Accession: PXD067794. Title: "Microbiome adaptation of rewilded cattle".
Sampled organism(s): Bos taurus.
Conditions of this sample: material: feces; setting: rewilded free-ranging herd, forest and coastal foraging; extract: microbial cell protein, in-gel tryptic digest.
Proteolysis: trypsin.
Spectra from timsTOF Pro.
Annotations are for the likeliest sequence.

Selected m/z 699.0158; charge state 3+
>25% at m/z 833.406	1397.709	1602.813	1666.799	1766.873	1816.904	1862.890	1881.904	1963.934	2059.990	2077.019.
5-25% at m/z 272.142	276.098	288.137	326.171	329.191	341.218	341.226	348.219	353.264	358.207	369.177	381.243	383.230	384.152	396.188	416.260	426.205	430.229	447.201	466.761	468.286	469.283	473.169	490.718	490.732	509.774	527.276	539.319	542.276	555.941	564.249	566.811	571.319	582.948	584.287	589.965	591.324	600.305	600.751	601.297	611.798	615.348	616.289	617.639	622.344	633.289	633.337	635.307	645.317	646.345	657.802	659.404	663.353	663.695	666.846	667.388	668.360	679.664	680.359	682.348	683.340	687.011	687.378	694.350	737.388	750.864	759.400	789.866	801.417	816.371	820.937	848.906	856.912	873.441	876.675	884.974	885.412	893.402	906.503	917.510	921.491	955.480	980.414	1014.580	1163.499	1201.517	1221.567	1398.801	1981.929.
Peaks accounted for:
430.229 b(4)
447.201 y(7)(2+)
490.718 y(8)(2+)
527.276 b(5)
539.319 internal-PAVISA
564.249 y(9)(2+)
645.317 y(5)
680.359 b(7)-NH3
833.406 y(15)(2+)
893.402 y(7)
980.414 y(8)
1221.567 y(11)-CH4SO
1666.799 b(16)-H2O
1766.873 y(16)
1816.904 y(17)-CH4SO
1862.890 y(17)-H2O
1963.934 y(18)-H2O
1981.929 y(18)
Putative IDs:
1. LTNTPAVISAFSTM(+15.99)M(+15.99)SVHR (fairly confident)
Mods: oxidation on M14 and oxidation on M15
Elemental formula: C89H147N25O29S2
Calculated mass: 2094.0238 Da
Precursor mass error: +0.8 ppm
Share of listed intensity explained: 32%
Backbone bonds with an ion: 8 of 18
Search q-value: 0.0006
Organism: Bos taurus
Residues whose order the peaks leave open: T2-N3, A6-A10, T13-M14, M15-R19